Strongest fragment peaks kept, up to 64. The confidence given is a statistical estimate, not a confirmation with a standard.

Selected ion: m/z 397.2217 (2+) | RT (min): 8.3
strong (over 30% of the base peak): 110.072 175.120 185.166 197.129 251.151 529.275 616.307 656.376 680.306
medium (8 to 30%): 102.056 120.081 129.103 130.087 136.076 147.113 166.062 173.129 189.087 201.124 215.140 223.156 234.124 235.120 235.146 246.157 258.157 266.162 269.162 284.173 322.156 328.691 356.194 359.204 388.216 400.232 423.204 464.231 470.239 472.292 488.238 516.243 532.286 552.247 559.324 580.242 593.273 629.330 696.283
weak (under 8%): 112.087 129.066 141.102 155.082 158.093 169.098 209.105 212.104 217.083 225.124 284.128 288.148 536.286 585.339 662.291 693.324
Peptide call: HPSLPSR
Conf.: 0.99
Modifications: none
Chemical formula: C34H56N12O10
Monoisotopic mass: 792.4242 Da
Bonds covered: 6 of 6
Source protein: Kelch domain-containing protein 8B (KLHDC8B, Q8IXV7)
Position in protein: 205-211
Observed mass: 792.429 Da
Order taken from the database: none
Annotation:
175.120: y1
359.204: y3
472.292: y4
559.324: y5
656.376: y6
328.691: y6++
235.120: b2
322.156: b3
532.286: b5
158.093: y1-NH3
388.216: precursor-H2O++
110.072: imm H
112.087: imm R-NH3

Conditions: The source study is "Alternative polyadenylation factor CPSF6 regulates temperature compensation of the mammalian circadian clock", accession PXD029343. The sample analysed here came from Homo sapiens. Sample details: strain: U-2 OS; material: cells. Proteins were digested with trypsin. Which instrument and fragmentation? Q Exactive HF and HCD.